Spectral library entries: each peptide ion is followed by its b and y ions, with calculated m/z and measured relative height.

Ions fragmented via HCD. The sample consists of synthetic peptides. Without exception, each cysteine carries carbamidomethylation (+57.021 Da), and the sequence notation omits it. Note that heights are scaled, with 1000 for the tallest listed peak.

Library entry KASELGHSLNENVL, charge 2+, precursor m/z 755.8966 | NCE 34
132.10, int 30 "y(1)"
200.14, int 160 "b(2)"
231.17, int 140 "y(2)"
287.17, int 20 "b(3)"
345.21, int 20 "y(3)"
362.19, int 100 "b(7)^2"
405.71, int 180 "b(8)^2"
416.21, int 80 "b(4)"
462.25, int 80 "b(9)^2"
519.27, int 390 "b(10)^2"
529.30, int 100 "b(5)"
583.79, int 710 "b(11)^2"
586.32, int 70 "b(6)"
640.82, int 1000 "b(12)^2"
690.35, int 220 "b(13)^2"
723.38, int 290 "b(7)"
810.41, int 110 "b(8)"
923.49, int 170 "b(9)"
982.50, int 20 "y(9)"
1037.54, int 80 "b(10)"
1166.58, int 80 "b(11)"
1280.62, int 90 "b(12)"

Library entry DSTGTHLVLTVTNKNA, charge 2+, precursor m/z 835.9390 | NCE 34
203.07, int 50 "b(2)"
204.10, int 130 "y(2)"
304.11, int 10 "b(3)"
332.19, int 380 "y(3)"
361.14, int 40 "b(4)"
446.24, int 140 "y(4)"
462.18, int 60 "b(5)"
547.28, int 150 "y(5)"
599.24, int 720 "b(6)"
605.35, int 30 "y(11)^2"
613.32, int 40 "b(12)^2"
646.35, int 60 "y(6)"
670.35, int 20 "b(13)^2"
712.33, int 970 "b(7)"
734.39, int 30 "b(14)^2"
734.91, int 30 "y(14)^2"
747.40, int 80 "y(7)"
791.42, int 120 "b(15)^2"
811.39, int 1000 "b(8)"
860.48, int 100 "y(8)"
924.48, int 520 "b(9)"
959.55, int 80 "y(9)"
1025.53, int 260 "b(10)"
1072.64, int 40 "y(10)"
1124.59, int 90 "b(11)"
1209.69, int 30 "y(11)"
1225.64, int 70 "b(12)"
1339.69, int 40 "b(13)"

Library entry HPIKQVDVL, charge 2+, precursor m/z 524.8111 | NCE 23
132.10, int 70 "y(1)"
231.17, int 110 "y(2)"
235.12, int 120 "b(2)"
346.20, int 20 "y(3)"
348.20, int 20 "b(3)"
352.22, int 50 "b(6)^2"
409.73, int 280 "b(7)^2"
445.27, int 320 "y(4)"
456.28, int 480 "y(8)^2"
459.26, int 1000 "b(8)^2"
604.36, int 20 "b(5)"
701.42, int 40 "y(6)"
703.42, int 70 "b(6)"
814.50, int 80 "y(7)"
818.45, int 130 "b(7)"
911.56, int 390 "y(8)"

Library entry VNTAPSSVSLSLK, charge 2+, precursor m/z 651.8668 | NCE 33
147.11, int 50 "y(1)"
214.12, int 300 "b(2)"
260.20, int 20 "y(2)"
315.17, int 250 "b(3)"
347.23, int 60 "y(3)"
386.20, int 40 "b(4)"
459.27, int 190 "y(9)^2"
460.31, int 30 "y(4)"
494.79, int 20 "y(10)^2"
547.34, int 80 "y(5)"
646.41, int 30 "y(6)"
733.45, int 50 "y(7)"
820.48, int 70 "y(8)"
917.53, int 1000 "y(9)"
988.57, int 140 "y(10)"
1089.61, int 140 "y(11)"
1203.66, int 20 "y(12)"

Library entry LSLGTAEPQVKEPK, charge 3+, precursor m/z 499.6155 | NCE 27
147.11, int 20 "y(1)"
201.12, int 340 "b(2)"
244.17, int 300 "y(2)"
371.23, int 10 "b(4)"
373.21, int 30 "y(3)"
413.25, int 230 "y(7)^2"
477.77, int 30 "y(8)^2"
501.30, int 50 "y(4)"
513.28, int 120 "y(9)^2"
563.81, int 220 "y(10)^2"
592.32, int 1000 "y(11)^2"
600.37, int 30 "y(5)"
648.86, int 700 "y(12)^2"
692.38, int 570 "y(13)^2"
728.43, int 20 "y(6)"
825.48, int 380 "y(7)"
954.53, int 60 "y(8)"
1025.56, int 40 "y(9)"
1183.63, int 20 "y(11)"

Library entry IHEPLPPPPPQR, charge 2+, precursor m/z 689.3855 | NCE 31
175.12, int 60 "y(1)"
251.15, int 530 "b(2)"
380.19, int 800 "b(3)"
394.72, int 200 "y(7)^2"
477.25, int 20 "b(4)"
497.28, int 30 "y(4)"
590.33, int 140 "b(5)"
594.34, int 70 "y(5)"
632.84, int 30 "y(11)^2"
687.38, int 20 "b(6)"
691.39, int 120 "y(6)"
788.44, int 550 "y(7)"
998.58, int 1000 "y(9)"
1127.62, int 260 "y(10)"

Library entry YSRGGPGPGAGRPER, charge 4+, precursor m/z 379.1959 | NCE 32
175.12, int 300 "y(1)"
201.11, int 20 "y(3)^2"
280.49, int 210 "y(8)^3"
307.67, int 50 "y(5)^2"
331.85, int 10 "y(10)^3"
338.16, int 10 "b(7)^2"
343.19, int 120 "y(6)^2"
371.70, int 1000 "y(7)^2"
401.21, int 260 "y(3)"
407.20, int 30 "b(3)"
420.23, int 820 "y(8)^2"
421.89, int 60 "y(13)^3"
448.74, int 570 "y(9)^2"
450.90, int 910 "y(14)^3"
464.23, int 40 "b(4)"
479.23, int 10 "b(11)^2"
497.26, int 80 "y(10)^2"
521.25, int 490 "b(5)"
525.78, int 30 "y(11)^2"
554.29, int 170 "y(12)^2"
675.32, int 270 "b(7)"
742.40, int 20 "y(7)"

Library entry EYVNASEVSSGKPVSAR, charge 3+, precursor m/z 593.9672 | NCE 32
175.12, int 60 "y(1)"
246.16, int 20 "y(2)"
265.16, int 40 "y(5)^2"
293.11, int 330 "b(2)"
333.19, int 70 "y(3)"
357.72, int 10 "y(7)^2"
392.18, int 40 "b(3)"
401.23, int 60 "y(8)^2"
432.26, int 20 "y(4)"
444.75, int 270 "y(9)^2"
494.28, int 260 "y(10)^2"
529.31, int 750 "y(5)"
558.80, int 220 "y(11)^2"
602.32, int 840 "y(12)^2"
637.84, int 670 "y(13)^2"
657.40, int 80 "y(6)"
694.86, int 1000 "y(14)^2"
714.43, int 220 "y(7)"
744.39, int 430 "y(15)^2"
801.46, int 260 "y(8)"
825.93, int 10 "y(16)^2"
888.49, int 730 "y(9)"
987.56, int 300 "y(10)"
1116.60, int 130 "y(11)"
1203.63, int 100 "y(12)"
1274.67, int 20 "y(13)"

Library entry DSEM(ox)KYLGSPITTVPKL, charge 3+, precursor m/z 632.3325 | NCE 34
132.10, int 80 "y(1)"
203.07, int 60 "b(2)"
260.20, int 150 "y(2)"
332.11, int 50 "b(3)"
357.25, int 1000 "y(3)"
434.78, int 170 "y(8)^2"
456.32, int 90 "y(4)"
479.14, int 70 "b(4)"
514.22, int 10 "b(9)^2"
557.37, int 70 "y(5)"
562.75, int 20 "b(10)^2"
607.24, int 40 "b(5)"
658.41, int 330 "y(6)"
770.30, int 120 "b(6)"
771.50, int 80 "y(7)"
868.55, int 90 "y(8)"
883.39, int 40 "b(7)"
940.41, int 50 "b(8)"
955.58, int 10 "y(9)"
1012.60, int 40 "y(10)"
1027.44, int 80 "b(9)"

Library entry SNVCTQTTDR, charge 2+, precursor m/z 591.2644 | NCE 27
175.12, int 70 "y(1)"
202.08, int 940 "b(2)"
290.15, int 40 "y(2)"
301.15, int 390 "b(3)"
391.19, int 100 "y(3)"
441.19, int 110 "y(7)^2"
461.18, int 60 "b(4)"
490.73, int 190 "y(8)^2"
492.24, int 230 "y(4)"
547.75, int 20 "y(9)^2"
562.23, int 20 "b(5)"
620.30, int 220 "y(5)"
690.29, int 10 "b(6)"
721.35, int 680 "y(6)"
881.38, int 1000 "y(7)"
980.45, int 430 "y(8)"

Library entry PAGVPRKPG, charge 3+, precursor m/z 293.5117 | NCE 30
169.10, int 40 "b(2)"
173.09, int 140 "y(2)"
226.12, int 40 "b(3)"
277.67, int 380 "y(5)^2"
289.67, int 10 "b(6)^2"
301.19, int 40 "y(3)"
325.19, int 10 "b(4)"
327.21, int 30 "y(6)^2"
353.72, int 10 "b(7)^2"
355.72, int 40 "y(7)^2"
391.24, int 70 "y(8)^2"
457.29, int 30 "y(4)"
554.34, int 1000 "y(5)"
653.41, int 50 "y(6)"
710.43, int 120 "y(7)"

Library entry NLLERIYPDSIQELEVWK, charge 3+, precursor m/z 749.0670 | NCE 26
147.11, int 120 "y(1)"
228.13, int 270 "b(2)"
313.68, int 20 "b(5)^2"
333.19, int 270 "y(2)"
341.22, int 110 "b(3)"
370.23, int 40 "b(6)^2"
432.26, int 150 "y(3)"
451.76, int 30 "b(7)^2"
466.25, int 100 "y(7)^2"
470.26, int 20 "b(4)"
500.28, int 20 "b(8)^2"
522.79, int 50 "y(8)^2"
557.80, int 20 "b(9)^2"
561.30, int 180 "y(4)"
566.31, int 10 "y(9)^2"
601.31, int 200 "b(10)^2"
626.36, int 90 "b(5)"
657.86, int 30 "b(11)^2"
672.35, int 370 "y(11)^2"
674.39, int 240 "y(5)"
721.89, int 50 "b(12)^2"
739.45, int 300 "b(6)"
753.88, int 110 "y(12)^2"
786.41, int 100 "b(13)^2"
803.43, int 470 "y(6)"
842.95, int 30 "b(14)^2"
888.47, int 60 "y(14)^2"
902.51, int 800 "b(7)"
907.47, int 50 "b(15)^2"
931.49, int 830 "y(7)"
952.99, int 270 "y(15)^2"
1009.53, int 1000 "y(16)^2"
1044.57, int 80 "y(8)"
1050.04, int 20 "b(17)^2"
1066.08, int 30 "y(17)^2"
1114.59, int 110 "b(9)"
1131.60, int 110 "y(9)"
1201.62, int 310 "b(10)"
1246.63, int 60 "y(10)"
1314.71, int 180 "b(11)"
1343.68, int 220 "y(11)"

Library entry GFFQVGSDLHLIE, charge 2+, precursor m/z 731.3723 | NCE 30
148.06, int 170 "y(1)"
205.10, int 310 "b(2)"
261.14, int 120 "y(2)"
352.17, int 380 "b(3)"
480.22, int 220 "b(4)"
511.29, int 210 "y(4)"
579.29, int 170 "b(5)"
629.33, int 50 "y(11)^2"
739.40, int 50 "y(6)"
826.43, int 100 "y(7)"
883.45, int 1000 "y(8)"
982.52, int 610 "y(9)"
1110.58, int 130 "y(10)"
1201.60, int 90 "b(11)"

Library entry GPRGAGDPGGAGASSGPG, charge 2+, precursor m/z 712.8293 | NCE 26
155.08, int 90 "b(2)"
173.09, int 1000 "y(2)"
230.11, int 490 "y(3)"
311.18, int 40 "b(3)"
317.15, int 180 "y(4)"
404.18, int 180 "y(5)"
411.70, int 20 "b(10)^2"
439.24, int 40 "b(5)"
447.21, int 60 "b(11)^2"
475.21, int 40 "y(6)"
475.73, int 170 "b(12)^2"
496.26, int 30 "b(6)"
511.24, int 200 "b(13)^2"
532.24, int 100 "y(7)"
554.76, int 140 "b(14)^2"
598.28, int 80 "b(15)^2"
603.27, int 40 "y(8)"
611.29, int 930 "b(7)"
626.79, int 240 "b(16)^2"
660.29, int 40 "y(9)"
675.31, int 50 "b(17)^2"
708.34, int 20 "b(8)"
717.32, int 10 "y(10)"
765.36, int 60 "b(9)"
814.37, int 390 "y(11)"
822.39, int 70 "b(10)"
893.42, int 180 "b(11)"
950.44, int 80 "b(12)"
986.42, int 10 "y(13)"
1021.48, int 290 "b(13)"
1108.51, int 210 "b(14)"
1114.48, int 10 "y(15)"
1195.55, int 240 "b(15)"
1252.57, int 440 "b(16)"